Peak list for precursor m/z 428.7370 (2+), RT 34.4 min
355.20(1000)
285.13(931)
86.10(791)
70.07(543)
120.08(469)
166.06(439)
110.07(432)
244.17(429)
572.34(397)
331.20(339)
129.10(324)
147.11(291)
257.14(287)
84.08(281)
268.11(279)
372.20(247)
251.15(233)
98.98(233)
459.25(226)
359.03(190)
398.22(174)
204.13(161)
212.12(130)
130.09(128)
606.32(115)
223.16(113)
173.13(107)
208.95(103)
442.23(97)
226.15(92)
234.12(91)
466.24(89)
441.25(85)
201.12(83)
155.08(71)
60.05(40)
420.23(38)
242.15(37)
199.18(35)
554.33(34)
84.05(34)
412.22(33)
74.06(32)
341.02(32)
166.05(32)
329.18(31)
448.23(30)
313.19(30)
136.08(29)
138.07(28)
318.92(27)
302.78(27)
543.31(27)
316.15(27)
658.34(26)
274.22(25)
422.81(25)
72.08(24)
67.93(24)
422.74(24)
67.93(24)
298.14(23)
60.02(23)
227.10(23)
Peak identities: 147.11 [y1] | 244.17 [y2] | 331.20 [y3] | 459.25 [y4] | 572.34 [y5] | 355.20 [y6++] | 285.13 [b2] | 398.22 [b3] | 129.10 [y1-H2O] | 130.09 [y1-NH3] | 226.15 [y2-H2O] | 313.19 [y3-H2O] | 441.25 [y4-H2O] | 442.23 [y4-NH3] | 554.33 [y5-H2O] | 257.14 [a2] | 420.23 [precursor-NH3++] | 223.16 [internal HI-CO] | 242.15 [internal IQ] | 251.15 [internal HI] | 329.18 [internal IQS] | 466.24 [internal HIQS] | 60.05 [imm. S] | 70.07 [imm. P] | 84.05 [imm. Q-NH3] | 84.08 [imm. K-NH3] | 86.10 [imm. L/I] | 110.07 [imm. H] | 120.08 [imm. F]
What it could be: {"FHIQSPK": 0.99}
Modifications: none | Elemental formula: C40H61N11O10 | Calculated mass: 855.4603 Da | Bond coverage: 6 of 6 | Taxon: Drosophila melanogaster | Stretches of unproven order: none

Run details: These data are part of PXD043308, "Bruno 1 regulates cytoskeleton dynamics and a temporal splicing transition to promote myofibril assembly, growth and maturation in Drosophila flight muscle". The origin of the sample is Drosophila melanogaster. Sample details: material: flight muscle. Peptides were generated by digestion with trypsin. Spectra were recorded on Q Exactive HF using HCD fragmentation.